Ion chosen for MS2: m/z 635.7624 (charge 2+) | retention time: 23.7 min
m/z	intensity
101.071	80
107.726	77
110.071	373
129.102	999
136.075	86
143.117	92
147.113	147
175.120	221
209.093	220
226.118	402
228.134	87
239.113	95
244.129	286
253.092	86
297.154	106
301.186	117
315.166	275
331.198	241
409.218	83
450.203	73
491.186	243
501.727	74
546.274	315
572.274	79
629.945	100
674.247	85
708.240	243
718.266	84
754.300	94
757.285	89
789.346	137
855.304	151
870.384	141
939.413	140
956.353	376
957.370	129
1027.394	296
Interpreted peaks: 491.186: y(4) | 708.240: y(6) | 855.304: y(7) | 956.353: y(8) | 1027.394: y(9) | 244.129: b(2) | 315.166: b(3) | 226.118: b(2)-H2O | 297.154: b(3)-H2O | 253.092: HD internal | 301.186: KAT internal | 110.071: imm(H) | 136.075: imm(Y)
Interpretation: DKATFGC(+57.02)HDGY, probability 0.99
Formula: C54H75N15O19S
Bond coverage: 5 of 10
Protein match: Beta-2-glycoprotein 1 (APOH, P02749)
Taxon: Homo sapiens
Termini: one end was not made by the enzyme

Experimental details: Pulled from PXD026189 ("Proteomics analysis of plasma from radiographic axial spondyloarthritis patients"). The sample comes from Homo sapiens. Plasma proteomics of biologic-naive axial spondyloarthritis patients before and during treatment with the TNF inhibitor adalimumab, sampled at baseline, day 3-5, week 2 and week 14. Patients were classified as responders or non-responders by ASAS20 at week 14 to find markers of treatment effect and response. The sample: material: depleted plasma; treatment: adalimumab; clinical group: axial spondyloarthritis, non-responder. Proteins were cut into peptides with trypsin. Instrument of acquisition: Q Exactive HF.